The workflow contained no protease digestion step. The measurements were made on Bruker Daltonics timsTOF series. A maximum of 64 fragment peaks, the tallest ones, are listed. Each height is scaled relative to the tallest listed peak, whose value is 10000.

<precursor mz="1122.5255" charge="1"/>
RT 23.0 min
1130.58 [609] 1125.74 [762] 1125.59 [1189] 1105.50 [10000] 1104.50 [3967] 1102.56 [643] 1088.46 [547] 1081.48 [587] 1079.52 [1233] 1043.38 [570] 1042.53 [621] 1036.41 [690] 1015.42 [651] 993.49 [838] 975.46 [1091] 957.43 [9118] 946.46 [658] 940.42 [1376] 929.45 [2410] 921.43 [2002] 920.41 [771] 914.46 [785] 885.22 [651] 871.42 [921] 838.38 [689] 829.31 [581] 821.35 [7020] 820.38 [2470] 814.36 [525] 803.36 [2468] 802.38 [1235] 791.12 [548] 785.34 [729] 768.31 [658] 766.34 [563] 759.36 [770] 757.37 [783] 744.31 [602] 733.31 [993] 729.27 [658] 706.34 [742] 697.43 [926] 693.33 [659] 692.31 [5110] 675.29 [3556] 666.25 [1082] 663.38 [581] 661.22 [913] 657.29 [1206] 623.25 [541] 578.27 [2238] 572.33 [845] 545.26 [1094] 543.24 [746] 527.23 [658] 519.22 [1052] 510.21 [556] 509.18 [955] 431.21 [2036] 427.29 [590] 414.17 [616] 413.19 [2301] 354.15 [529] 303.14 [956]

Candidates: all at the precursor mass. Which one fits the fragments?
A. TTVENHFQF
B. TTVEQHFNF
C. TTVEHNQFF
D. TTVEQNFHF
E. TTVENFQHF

Answer: E
Matched b and y fragment ions: 7 for A, 5 for B, 5 for C, 7 for D and 9 for E.

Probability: 90%
Peak identities: y(2) = 303.14 | y(3)-H2O = 413.19 | b(4) = 431.21 | b(5)-H2O = 527.23 | b(5) = 545.26 | y(4) = 578.27 | b(6)-NH3 = 675.29 | b(6) = 692.31 | b(6) 13C = 693.33 | b(7)-H2O = 802.38 | b(7)-NH3 = 803.36 | b(7) = 820.38 | y(6) = 821.35 | y(7) = 920.41 | b(8)-NH3 = 940.42 | b(8) = 957.43 | precursor-H2O = 1104.50 | precursor-NH3 = 1105.50